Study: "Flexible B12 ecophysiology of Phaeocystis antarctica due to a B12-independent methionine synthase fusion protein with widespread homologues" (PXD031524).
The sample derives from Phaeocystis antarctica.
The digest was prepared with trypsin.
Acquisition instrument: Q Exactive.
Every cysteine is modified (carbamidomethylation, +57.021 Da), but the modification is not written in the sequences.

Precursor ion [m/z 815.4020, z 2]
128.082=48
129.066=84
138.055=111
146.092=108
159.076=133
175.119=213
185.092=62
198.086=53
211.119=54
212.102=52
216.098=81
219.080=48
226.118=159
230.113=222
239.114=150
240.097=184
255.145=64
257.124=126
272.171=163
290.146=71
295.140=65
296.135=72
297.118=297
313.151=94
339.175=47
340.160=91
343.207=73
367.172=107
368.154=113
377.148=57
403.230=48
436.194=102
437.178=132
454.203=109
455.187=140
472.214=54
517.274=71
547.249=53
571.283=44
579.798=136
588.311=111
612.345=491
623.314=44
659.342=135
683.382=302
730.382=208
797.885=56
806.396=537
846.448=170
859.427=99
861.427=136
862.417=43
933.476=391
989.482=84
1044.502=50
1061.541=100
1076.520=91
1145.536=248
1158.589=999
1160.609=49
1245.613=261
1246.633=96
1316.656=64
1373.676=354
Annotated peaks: 175.119 y1, 272.171 y2, 343.207 y3, 612.345 y6, 683.382 y7, 846.448 y8, 933.476 y9, 1061.541 y10, 1158.589 y11, 579.798 y11++, 1245.613 y12, 623.314 y12++, 1316.656 y13, 1373.676 y14, 257.124 b2, 472.214 b5, 255.145 y2-NH3, 1044.502 y10-NH3, 571.283 y11-NH3++, 239.114 b2-H2O, 240.097 b2-NH3, 296.135 b3-H2O, 297.118 b3-NH3, 367.172 b4-H2O, 368.154 b4-NH3, 454.203 b5-H2O, 455.187 b5-NH3, 806.396 p-H2O++, 129.066 int. GA, 159.076 int. AS, 185.092 int. SP, 198.086 int. QS-H2O, 216.098 int. QS, 226.118 int. PQ, 295.140 int. SPQ-H2O, 313.151 int. SPQ, 547.249 int. PQSYA
Best candidate: QQGASPQSYAPATAPR (0.99)
Elemental formula: C69H108N22O24; Bonds covered: 12 of 15; Protein's organism: Phaeocystis antarctica; Residues the ladder does not order: P11-T13